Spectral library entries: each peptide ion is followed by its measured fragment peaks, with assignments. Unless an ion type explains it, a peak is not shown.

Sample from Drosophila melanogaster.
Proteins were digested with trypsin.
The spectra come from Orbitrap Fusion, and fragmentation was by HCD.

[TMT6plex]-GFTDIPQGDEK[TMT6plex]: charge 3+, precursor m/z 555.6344
198.123 5 PQ-CO internal
226.118 10 PQ internal
230.170 16 intact tag
283.140 2 PQG internal
287.190 4 b1
376.275 12 y1
394.210 5 y5-H2O++
406.263 2 a2
434.260 6 b2
443.229 4 y6-NH3++
451.743 2 y6++
487.307 4 y2-H2O
505.317 15 y2
507.312 2 a3
517.297 2 b3-H2O
535.306 4 b3
620.346 4 y3
632.323 2 b4-H2O
650.334 100 b4
677.366 24 y4
735.424 5 a5
763.417 11 b5
787.413 3 y5-H2O
788.397 11 y5-NH3
805.424 7 y5
902.476 4 y6
Match probability: 99%

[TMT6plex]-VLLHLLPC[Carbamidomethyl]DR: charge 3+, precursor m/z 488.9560
110.071 100 imm. H
133.043 12 imm. C(cam)
175.119 27 y1
230.170 34 intact tag
329.239 24 b1
346.735 10 b4++
442.323 33 b2
530.203 10 y4-NH3
547.228 23 y4
555.407 50 b3
Match probability: 99%

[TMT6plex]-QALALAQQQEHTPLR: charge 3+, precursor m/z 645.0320
110.071 38 imm. H
175.119 22 y1
185.128 9 AL internal
230.170 63 intact tag
358.229 13 b1
368.230 9 y3-NH3
385.256 22 y3
429.265 26 b2
486.303 13 y4
542.350 50 b3
613.387 100 b4
623.361 21 y5
726.470 48 b5
752.407 15 y6
797.509 17 b6
880.468 23 y7
925.566 11 b7
991.494 11 y8-NH3
1008.524 19 y8
1136.579 9 y9
Match probability: 99%

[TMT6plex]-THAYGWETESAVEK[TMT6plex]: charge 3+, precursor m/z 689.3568
110.071 16 imm. H
136.075 53 imm. Y
159.091 76 imm. W
216.113 12 GW-CO internal
230.169 100 intact tag
234.642 16 b2++
244.109 13 GW internal
270.160 28 b3++
351.691 12 b4++
376.275 90 y1
380.203 28 b5++
464.235 11 b6-H2O++
468.277 50 b2
487.307 12 y2-H2O
505.318 85 y2
537.764 24 b7++
539.314 50 b3
604.387 47 y3
674.383 11 a4
675.423 17 y4
702.377 23 b4
759.394 53 b5
762.457 25 y5
917.479 17 a6
945.474 12 b6
Match probability: 99%